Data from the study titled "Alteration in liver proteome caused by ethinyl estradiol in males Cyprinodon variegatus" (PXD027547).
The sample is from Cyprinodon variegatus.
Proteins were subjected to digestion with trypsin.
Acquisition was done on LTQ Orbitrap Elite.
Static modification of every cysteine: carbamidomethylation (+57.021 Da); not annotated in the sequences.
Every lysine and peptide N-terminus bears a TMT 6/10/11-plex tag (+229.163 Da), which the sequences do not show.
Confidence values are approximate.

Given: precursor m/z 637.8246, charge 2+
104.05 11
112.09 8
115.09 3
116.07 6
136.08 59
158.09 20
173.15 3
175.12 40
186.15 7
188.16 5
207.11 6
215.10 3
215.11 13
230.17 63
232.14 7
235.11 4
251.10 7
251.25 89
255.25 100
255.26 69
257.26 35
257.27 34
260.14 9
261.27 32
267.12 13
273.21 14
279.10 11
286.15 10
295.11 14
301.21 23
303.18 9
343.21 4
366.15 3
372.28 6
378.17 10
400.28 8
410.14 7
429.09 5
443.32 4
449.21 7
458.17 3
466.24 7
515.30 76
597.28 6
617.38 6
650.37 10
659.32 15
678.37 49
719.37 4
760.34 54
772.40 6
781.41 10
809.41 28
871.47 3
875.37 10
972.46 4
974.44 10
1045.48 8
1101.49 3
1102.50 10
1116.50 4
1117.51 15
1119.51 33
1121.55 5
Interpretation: AVDYMYAGR (near certain)
Mods: only the fixed ones
Elemental formula: C54[13C]4H88N13[15N]O16S
Calculated mass: 1273.6328 Da
Precursor error: +1.4 ppm
Share of listed intensity explained: 55%
Cleavages seen: 8 of 8
Order taken from the database: none
Marked peaks: immonium M at 104.05, immonium R-NH3 at 112.09, immonium Y at 136.08, y1-NH3 at 158.09, y1 at 175.12, int YA-CO at 207.11, int VD at 215.10, y2-NH3 at 215.11, intact tag at 230.17, y2 at 232.14, int YA at 235.11, int DY-CO at 251.10, int YM-CO at 267.12, a1 at 273.21, int DY at 279.10, y3-NH3 at 286.15, int YM at 295.11, b1 at 301.21, y3 at 303.18, int MYA at 366.15, a2 at 372.28, int VDY at 378.17, b2 at 400.28, int DYM at 410.14, y4-NH3 at 449.21, int YMY at 458.17, y4 at 466.24, b3 at 515.30, y5 at 597.28, a4 at 650.37, b4 at 678.37, y6 at 760.34, a5 at 781.41, b5 at 809.41, y7 at 875.37, b6 at 972.46, y8 at 974.44